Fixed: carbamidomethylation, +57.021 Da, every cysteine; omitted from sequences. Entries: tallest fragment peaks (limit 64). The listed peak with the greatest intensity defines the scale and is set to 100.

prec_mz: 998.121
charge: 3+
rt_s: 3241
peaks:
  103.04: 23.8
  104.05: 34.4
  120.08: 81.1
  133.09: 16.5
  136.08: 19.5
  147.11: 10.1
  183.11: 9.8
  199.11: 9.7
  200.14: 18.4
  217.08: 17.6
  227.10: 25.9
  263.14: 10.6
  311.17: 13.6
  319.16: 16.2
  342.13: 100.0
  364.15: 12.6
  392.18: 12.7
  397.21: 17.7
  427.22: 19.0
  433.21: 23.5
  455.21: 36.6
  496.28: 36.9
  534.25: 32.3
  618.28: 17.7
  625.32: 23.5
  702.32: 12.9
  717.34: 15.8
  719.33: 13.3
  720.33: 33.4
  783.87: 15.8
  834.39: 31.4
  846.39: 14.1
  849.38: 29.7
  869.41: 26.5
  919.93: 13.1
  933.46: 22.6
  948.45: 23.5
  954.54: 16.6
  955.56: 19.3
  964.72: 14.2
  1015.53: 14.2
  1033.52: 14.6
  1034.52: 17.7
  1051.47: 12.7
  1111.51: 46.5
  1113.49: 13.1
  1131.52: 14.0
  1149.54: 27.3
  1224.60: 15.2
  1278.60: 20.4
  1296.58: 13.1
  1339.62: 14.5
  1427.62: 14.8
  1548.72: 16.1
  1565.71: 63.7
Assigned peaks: 147.11 (y1), 319.16 (y3), 433.21 (y4), 534.25 (y5), 720.33 (y6), 849.38 (y7), 948.45 (y8), 1111.51 (y9), 1224.60 (y10), 1339.62 (y11), 1565.71 (y13), 834.39 (b7), 933.46 (b8), 1149.54 (b10), 1296.58 (b11), 1427.62 (b12), 702.32 (y6-H2O), 311.17 (b3-H2O), 1131.52 (b10-H2O), 1278.60 (b11-H2O), 200.14 (a2), 199.11 (int. PE-CO), 217.08 (int. TD), 227.10 (int. PE), 342.13 (int. PED), 364.15 (int. TDF), 392.18 (int. DIY), 455.21 (int. PEDI), 618.28 (int. PEDIY), 104.05 (immonium M), 120.08 (immonium F), 136.08 (immonium Y)
Best hit: QVTLTCMVTDFMPEDIYVEWTNN[+0.9840]GK 0.95
PTMs: deamidation on N23
Chemical formula: C131H198N30O44S3
Bond coverage: 15 of 24
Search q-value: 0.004
Observed mass: 2991.341 Da
Residues whose order the peaks leave open: Q1-M7, T9-D10, P13-E14, N23-G24

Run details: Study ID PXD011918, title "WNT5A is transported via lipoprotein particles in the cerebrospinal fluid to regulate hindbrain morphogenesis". Sample species: Rattus norvegicus. Digested with trypsin. These spectra were measured on LTQ Orbitrap Elite.